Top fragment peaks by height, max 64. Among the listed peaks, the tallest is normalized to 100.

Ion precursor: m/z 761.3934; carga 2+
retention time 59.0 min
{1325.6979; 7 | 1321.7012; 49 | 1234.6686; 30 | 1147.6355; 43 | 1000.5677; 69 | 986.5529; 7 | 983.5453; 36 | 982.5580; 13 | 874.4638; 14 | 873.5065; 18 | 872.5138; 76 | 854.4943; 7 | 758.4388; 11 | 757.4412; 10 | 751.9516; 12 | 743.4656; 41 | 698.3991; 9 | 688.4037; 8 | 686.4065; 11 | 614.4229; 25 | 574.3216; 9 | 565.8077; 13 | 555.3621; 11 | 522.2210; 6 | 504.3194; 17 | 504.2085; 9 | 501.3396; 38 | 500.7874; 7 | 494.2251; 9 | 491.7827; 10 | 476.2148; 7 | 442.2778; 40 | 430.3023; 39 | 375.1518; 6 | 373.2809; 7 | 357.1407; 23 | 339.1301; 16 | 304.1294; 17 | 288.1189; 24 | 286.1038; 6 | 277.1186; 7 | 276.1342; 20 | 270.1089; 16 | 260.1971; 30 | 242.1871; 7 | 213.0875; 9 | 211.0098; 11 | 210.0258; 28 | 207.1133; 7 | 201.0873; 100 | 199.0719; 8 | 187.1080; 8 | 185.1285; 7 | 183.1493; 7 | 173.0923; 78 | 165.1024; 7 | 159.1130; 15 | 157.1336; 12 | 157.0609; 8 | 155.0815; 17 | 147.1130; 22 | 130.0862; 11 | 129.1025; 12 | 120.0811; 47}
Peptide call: AESSFQEELAGLLK - almost certain, 99%
PTMs: none; Monoisotopic mass: 1520.7722 Da; Mass error: +0.0 ppm; Matched intensity: 73%; Cleavages seen: 12 of 13; Protein: Tryptophan synthase beta chain (trpB, Q59992); Protein positions: 49-62; Organism: Synechocystis sp.; Precursor neutral mass: 1520.772 Da
Ion assignments:
120.0811: imm. F
129.1025: y1-H2O+
130.0862: y1-NH3+
147.1130: y1+
157.1336: LA-CO internal
173.0923: a2+
185.1285: LA internal
201.0873: b2+
242.1871: y2-H2O+
260.1971: y2+
270.1089: b3-H2O+
276.1342: FQ internal
288.1189: b3+
357.1407: b4-H2O+
373.2809: y3+
375.1518: b4+
430.3023: y4+
491.7827: y9-H2O++
494.2251: a5+
500.7874: y9++
501.3396: y5+
504.2085: b5-H2O+
522.2210: b5+
565.8077: y10-NH3++
574.3216: y10++
614.4229: y6+
743.4656: y7+
854.4943: y8-H2O+
872.5138: y8+
982.5580: y9-H2O+
983.5453: y9-NH3+
1000.5677: y9+
1147.6355: y10+
1234.6686: y11+
1321.7012: y12+

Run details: This sample is of Synechocystis sp. PCC 6803 substr. GT-I origin. Sample details: strain: PCC 6803 substrain GT-I; material: cells; medium: BG-11; setting: turbidostat photobioreactor, artificial day-night light regime, 7% CO2. The sample was digested using trypsin. Data were collected with HCD fragmentation on Q Exactive HF.